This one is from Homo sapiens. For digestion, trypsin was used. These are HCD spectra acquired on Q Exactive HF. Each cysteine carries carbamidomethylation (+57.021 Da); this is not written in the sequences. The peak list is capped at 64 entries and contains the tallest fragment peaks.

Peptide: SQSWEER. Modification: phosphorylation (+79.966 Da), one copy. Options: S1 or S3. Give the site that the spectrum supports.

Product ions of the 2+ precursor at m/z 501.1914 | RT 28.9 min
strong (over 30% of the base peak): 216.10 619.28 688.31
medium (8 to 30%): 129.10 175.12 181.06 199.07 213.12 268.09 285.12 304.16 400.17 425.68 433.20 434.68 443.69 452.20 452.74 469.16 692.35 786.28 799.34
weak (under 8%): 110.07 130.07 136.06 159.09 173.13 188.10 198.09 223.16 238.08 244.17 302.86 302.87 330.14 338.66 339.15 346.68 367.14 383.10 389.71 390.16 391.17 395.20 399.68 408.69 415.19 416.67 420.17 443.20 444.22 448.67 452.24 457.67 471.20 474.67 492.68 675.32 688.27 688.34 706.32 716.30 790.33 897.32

The site is S3, and the peptide is written SQS[+79.9663]WEER. A modification at S3 accounts for b2 at 216.10, y6++ at 457.67 and y5 at 786.28, whereas one at S1 does not.

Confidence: 99%
Matched peaks:
159.09: imm. W
175.12: y1
188.10: a2
198.09: b2-H2O
199.07: b2-NH3
216.10: b2
285.12: b3-H3PO4
304.16: y2
383.10: b3
408.69: y6-H3PO4++
415.19: y3-H2O
433.20: y3
448.67: y6-H2O++
452.20: parent-H3PO4++
457.67: y6++
471.20: b4-H3PO4
492.68: parent-NH3++
619.28: y4
688.31: y5-H3PO4
786.28: y5
897.32: y6-NH3